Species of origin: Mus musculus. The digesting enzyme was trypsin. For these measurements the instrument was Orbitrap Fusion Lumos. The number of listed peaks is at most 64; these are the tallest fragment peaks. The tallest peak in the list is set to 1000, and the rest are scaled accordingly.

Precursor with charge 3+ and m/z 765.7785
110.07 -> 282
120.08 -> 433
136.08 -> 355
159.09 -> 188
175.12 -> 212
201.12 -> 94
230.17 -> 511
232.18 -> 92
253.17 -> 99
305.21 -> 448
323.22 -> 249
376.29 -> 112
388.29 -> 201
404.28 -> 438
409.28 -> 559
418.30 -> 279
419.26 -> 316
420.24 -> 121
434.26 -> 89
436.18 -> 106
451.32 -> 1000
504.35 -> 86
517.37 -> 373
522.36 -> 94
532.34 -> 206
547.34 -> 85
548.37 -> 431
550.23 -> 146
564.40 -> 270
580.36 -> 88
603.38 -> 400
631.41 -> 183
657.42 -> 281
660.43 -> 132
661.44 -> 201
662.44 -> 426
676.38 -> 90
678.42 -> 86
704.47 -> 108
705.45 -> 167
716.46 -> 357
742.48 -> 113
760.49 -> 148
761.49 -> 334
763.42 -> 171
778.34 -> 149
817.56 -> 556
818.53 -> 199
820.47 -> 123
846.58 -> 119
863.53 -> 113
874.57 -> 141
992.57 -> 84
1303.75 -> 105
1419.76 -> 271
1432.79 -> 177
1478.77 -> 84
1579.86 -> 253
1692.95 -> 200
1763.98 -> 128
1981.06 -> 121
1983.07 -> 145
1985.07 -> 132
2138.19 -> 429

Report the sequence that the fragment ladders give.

Since the precursor at m/z 765.7785 has charge 3+, its neutral mass is 2294.314 Da.

y ions in order from the C-terminus, measured from water plus a proton (19.018):
y1 451.32: +432.30 = K(+304.21)
y2 548.37: +97.05 = P
y3 704.47: +156.10 = R
y4 817.56: +113.09 = L/I
y ion 1303.75: +486.19 = a stretch that the mass alone does not identify
y ion 1432.79: +129.04 = E
y ion 1579.86: +147.07 = F
y ion 1692.95: +113.09 = L/I
y ion 1763.98: +71.03 = A
From the last y ion to the whole peptide (MH+): 531.34 = perhaps A + R, or L/I + N, or Q + V, after taking off the terminal +304.21 (order unknown)

For the b series, read from the N-terminus and start from a proton (1.007):
b1 419.26: +418.25 = N with the terminal +304.21
b2 532.34: +113.08 = L/I
b3 603.38: +71.04 = A
b4 716.46: +113.08 = L/I
b5 863.53: +147.07 = F
b6 992.57: +129.04 = E
b ion 1478.77: +486.20 = a stretch that the mass alone does not identify

The steps fix [+304.2071]-NLALFE[486.20]LRPK[+304.2071], where a mass stands for residues that they leave open. Mass does not tell L from I, so L stands for either.

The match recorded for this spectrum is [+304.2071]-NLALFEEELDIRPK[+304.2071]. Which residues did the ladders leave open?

EELD accounts for the 486.20 gap (calc. 486.196).
The peptide's calculated mass is 2294.313 Da.

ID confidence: 99%
Peak identities:
  451.32 y1
  548.37 y2
  704.47 y3
  817.56 y4
  409.28 y4++
  1303.75 y8
  1432.79 y9
  1579.86 y10
  1692.95 y11
  1763.98 y12
  419.26 b1
  532.34 b2
  603.38 b3
  716.46 b4
  863.53 b5
  992.57 b6
  1478.77 b10
  504.35 a2
  120.08 imm F
  305.21 whole tag